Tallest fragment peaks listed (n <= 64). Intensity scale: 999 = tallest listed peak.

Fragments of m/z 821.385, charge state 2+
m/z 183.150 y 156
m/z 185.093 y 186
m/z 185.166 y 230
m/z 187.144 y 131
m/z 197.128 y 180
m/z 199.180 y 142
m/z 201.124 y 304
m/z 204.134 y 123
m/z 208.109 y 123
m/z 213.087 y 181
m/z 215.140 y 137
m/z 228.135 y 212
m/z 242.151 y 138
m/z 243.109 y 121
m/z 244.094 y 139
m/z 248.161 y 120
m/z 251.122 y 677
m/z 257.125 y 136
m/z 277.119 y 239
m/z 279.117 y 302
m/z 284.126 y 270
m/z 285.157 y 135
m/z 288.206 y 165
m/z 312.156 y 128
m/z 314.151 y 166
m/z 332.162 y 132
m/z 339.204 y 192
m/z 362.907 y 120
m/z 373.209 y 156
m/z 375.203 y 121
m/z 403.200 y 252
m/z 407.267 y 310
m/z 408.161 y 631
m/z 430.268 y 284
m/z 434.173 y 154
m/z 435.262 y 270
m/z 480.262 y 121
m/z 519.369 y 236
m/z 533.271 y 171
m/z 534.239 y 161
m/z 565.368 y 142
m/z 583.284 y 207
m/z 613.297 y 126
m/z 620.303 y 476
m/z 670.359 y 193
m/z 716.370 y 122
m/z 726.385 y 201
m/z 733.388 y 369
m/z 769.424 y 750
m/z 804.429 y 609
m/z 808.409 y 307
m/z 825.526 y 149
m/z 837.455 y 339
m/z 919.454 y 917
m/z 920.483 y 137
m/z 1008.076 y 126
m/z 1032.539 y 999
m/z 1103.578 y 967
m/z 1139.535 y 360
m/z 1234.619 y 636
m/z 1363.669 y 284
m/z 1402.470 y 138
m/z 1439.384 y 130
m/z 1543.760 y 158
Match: MFEMALDAISEQTR, high, 99%
PTMs: none | Monoisotopic mass: 1640.7538 Da | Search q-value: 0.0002 | Organism: Saccharomyces cerevisiae
Fragment assignments:
1032.539: y9
1103.578: y10
919.454: y8
251.122: a2
1234.619: y11
408.161: b3
804.429: y7
620.303: y5
733.388: y6
201.124: IS internal
279.117: b2
1363.669: y12
277.119: FE internal
533.271: y4

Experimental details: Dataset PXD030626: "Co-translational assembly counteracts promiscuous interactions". Species of origin: Saccharomyces cerevisiae. Sample conditions: material: affinity pull-down eluate. Digestion enzyme: trypsin. Note that the instrument was Orbitrap Fusion Lumos. Fragment m/z values are singly charged equivalents where a charge could be assigned, and as recorded otherwise.